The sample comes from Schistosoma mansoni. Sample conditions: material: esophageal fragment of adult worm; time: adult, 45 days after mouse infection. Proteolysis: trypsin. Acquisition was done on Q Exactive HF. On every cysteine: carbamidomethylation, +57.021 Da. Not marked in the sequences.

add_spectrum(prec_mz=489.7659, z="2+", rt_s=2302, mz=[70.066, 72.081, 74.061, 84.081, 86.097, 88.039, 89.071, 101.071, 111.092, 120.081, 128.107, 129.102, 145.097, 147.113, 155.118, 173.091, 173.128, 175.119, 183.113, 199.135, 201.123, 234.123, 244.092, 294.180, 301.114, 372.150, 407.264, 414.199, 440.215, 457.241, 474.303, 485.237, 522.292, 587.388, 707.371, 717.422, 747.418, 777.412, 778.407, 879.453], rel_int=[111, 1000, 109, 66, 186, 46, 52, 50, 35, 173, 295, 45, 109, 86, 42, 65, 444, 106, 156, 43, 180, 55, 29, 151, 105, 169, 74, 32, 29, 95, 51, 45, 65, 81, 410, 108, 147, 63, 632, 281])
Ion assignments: {"72.081": "imm V", "74.061": "imm T", "84.081": "imm K-NH3", "86.097": "imm L/I", "88.039": "imm D", "101.071": "imm Q", "120.081": "imm F", "129.102": "y(1)-H2O", "145.097": "int. TA-CO", "147.113": "y(1)", "173.091": "int. TA", "173.128": "a(2)", "183.113": "b(2)-H2O", "201.123": "b(2)", "244.092": "int. QD", "294.180": "y(2)", "301.114": "int. GQD", "372.150": "int. AGQD", "407.264": "y(3)", "414.199": "int. GQDI", "440.215": "b(5)-NH3", "457.241": "b(5)", "522.292": "y(4)", "707.371": "y(6)", "778.407": "y(7)", "879.453": "y(8)"}
Suggested sequence: VTAGQDIFK
Probability: 0.99
Modifications: none; Mass error: -1.0 ppm; From protein: Dihydrolipoyllysine-residue succinyltransferase component of 2-oxoglutarate dehydrogenase complex, mitochondrial (A0A3Q0KJW2); Protein's organism: Schistosoma mansoni; Order not shown by the fragments: G4-Q5